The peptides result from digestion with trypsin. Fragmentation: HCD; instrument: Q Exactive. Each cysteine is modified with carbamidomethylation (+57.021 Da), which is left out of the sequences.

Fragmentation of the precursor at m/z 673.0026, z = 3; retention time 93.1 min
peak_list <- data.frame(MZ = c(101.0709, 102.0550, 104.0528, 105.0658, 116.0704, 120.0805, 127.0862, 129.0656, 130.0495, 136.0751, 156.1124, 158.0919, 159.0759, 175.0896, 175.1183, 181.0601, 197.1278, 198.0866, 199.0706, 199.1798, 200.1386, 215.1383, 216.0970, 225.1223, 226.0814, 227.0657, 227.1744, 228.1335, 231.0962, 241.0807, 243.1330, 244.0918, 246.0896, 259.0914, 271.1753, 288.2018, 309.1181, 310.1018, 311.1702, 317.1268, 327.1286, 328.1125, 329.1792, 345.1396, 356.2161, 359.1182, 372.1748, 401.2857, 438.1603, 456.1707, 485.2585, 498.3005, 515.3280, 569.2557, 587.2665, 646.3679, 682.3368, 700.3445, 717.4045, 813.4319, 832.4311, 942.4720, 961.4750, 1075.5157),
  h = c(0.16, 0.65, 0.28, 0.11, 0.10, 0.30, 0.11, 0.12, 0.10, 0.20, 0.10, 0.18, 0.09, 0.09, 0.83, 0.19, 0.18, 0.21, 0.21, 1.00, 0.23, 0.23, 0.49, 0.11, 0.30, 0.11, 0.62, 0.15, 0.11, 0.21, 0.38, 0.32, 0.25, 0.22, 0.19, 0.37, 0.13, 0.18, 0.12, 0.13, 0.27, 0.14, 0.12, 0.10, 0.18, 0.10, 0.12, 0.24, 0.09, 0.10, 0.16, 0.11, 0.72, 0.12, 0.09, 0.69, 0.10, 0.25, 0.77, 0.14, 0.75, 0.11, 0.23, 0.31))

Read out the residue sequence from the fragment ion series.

The precursor, m/z 673.0026 with charge state 3+, has neutral mass 2015.986 Da.

y series, C-terminal residue first, counted from water plus a proton (19.018):
y1 175.1183: +156.1005 = R
y2 288.2018: +113.0835 = L/I
y3 401.2857: +113.0839 = L/I
y4 515.3280: +114.0423 = N
y5 646.3679: +131.0399 = M
y6 717.4045: +71.0366 = A
y7 832.4311: +115.0266 = D
y8 961.4750: +129.0439 = E
y9 1075.5157: +114.0407 = N
From: last y ion; to: whole peptide (MH+); difference: 941.48 = a gap that this step does not resolve

b series, reading in from the N-terminus, initial value a proton (1.007):
b2 227.1744: +226.1671 = a gap consistent with L/I + L/I
b3 356.2161: +129.0417 = E
b4 485.2585: +129.0424 = E
b6 700.3445: +215.0860 = possibly N + T, or Q + S (order not shown)
b7 813.4319: +113.0874 = L/I
b8 942.4720: +129.0401 = E

The steps fix {226.1671}EE{215.0860}LENEDAMNLLR, where a mass stands for residues that they leave open. L stands for leucine or isoleucine, which have the same mass.

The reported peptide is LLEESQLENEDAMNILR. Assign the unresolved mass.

226.1671 = LL (calculated 226.168)
215.0860 = SQ (calculated 215.091)
Whole peptide: calculated 2015.983 Da, measured 2015.986.

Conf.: secure, 99%
What each peak is: {"a2": 199.18, "y1": 175.12, "y6": 717.40, "y7": 832.43, "y4": 515.33, "y5": 646.37, "imm(E)": 102.06, "b2": 227.17, "SQ internal": 216.10, "LE internal": 243.13, "y2": 288.20, "EN internal": 244.09, "y9": 1075.52, "EN-H2O internal": 226.08, "imm(M)": 104.05, "ESQ-H2O internal": 327.13, "MN internal": 246.09, "b6": 700.34, "y3": 401.29, "y8": 961.48, "NI-CO internal": 200.14, "LE-CO internal": 215.14, "EE internal": 259.09, "EE-H2O internal": 241.08, "SQ-H2O internal": 198.09, "y2-NH3": 271.18, "y1-NH3": 158.09, "b3": 356.22, "b4": 485.26, "imm(Q)": 101.07, "NI internal": 228.13, "b7": 813.43, "AMN internal": 317.13, "LEE internal": 372.17, "SQL-H2O internal": 311.17, "SQL internal": 329.18, "y4-NH3": 498.30, "b8": 942.47, "LE-H2O internal": 225.12, "EE-CO internal": 231.10, "NED internal": 359.12, "ESQ internal": 345.14, "b6-H2O": 682.34}